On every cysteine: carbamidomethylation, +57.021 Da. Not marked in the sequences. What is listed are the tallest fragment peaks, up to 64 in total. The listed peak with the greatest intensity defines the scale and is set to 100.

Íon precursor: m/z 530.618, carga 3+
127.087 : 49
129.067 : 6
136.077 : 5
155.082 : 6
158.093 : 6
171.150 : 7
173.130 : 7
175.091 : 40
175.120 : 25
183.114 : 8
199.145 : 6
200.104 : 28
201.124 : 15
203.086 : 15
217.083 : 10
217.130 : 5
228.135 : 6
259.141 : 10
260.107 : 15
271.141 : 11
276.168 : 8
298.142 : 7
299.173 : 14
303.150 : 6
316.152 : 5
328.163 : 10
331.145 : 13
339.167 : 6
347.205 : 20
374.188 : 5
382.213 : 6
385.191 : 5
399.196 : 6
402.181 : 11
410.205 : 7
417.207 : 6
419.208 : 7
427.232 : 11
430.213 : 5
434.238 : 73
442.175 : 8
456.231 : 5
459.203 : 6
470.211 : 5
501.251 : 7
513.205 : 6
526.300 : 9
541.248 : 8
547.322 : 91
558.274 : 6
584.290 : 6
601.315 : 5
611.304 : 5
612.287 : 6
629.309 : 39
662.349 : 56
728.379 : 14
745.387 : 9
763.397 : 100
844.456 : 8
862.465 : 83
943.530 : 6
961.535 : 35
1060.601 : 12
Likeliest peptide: AMGAAQVVVTDLSATR, probability 99%
PTMs: none | Elemental formula: C66H116N20O23S | Cleavages seen: 14 of 15 | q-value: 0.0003 | Taxon: Homo sapiens | Neutral mass: 1588.832 Da | Order not fixed by the main ion series: A1-M2
What each peak is:
129.067	GA internal
158.093	y1-NH3+
171.150	VV-CO internal
173.130	VT-CO internal
175.091	a2+
175.120	y1+
183.114	VT-H2O internal
199.145	VV internal
200.104	AQ internal
201.124	VT internal
203.086	b2+
217.083	TD internal
228.135	QV internal
259.141	y2-NH3+
260.107	b3+
271.141	AAQ internal
276.168	y2+
298.142	VTD-H2O internal
299.173	AQV internal
303.150	a4+
316.152	VTD internal
328.163	GAAQ internal
331.145	b4+
347.205	y3+
374.188	a5+
402.181	b5+
417.207	y4-NH3+
434.238	y4+
547.322	y5+
601.315	a7+
611.304	b7-H2O+
612.287	b7-NH3+
629.309	b7+
662.349	y6+
728.379	b8+
745.387	y7-H2O+
763.397	y7+
844.456	y8-H2O+
862.465	y8+
943.530	y9-H2O+
961.535	y9+
1060.601	y10+

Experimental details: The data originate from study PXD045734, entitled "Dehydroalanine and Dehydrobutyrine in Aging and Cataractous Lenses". Sample from Homo sapiens. Digestion of the proteins employed trypsin. For these measurements the instrument was Q Exactive and fragmentation was done by HCD.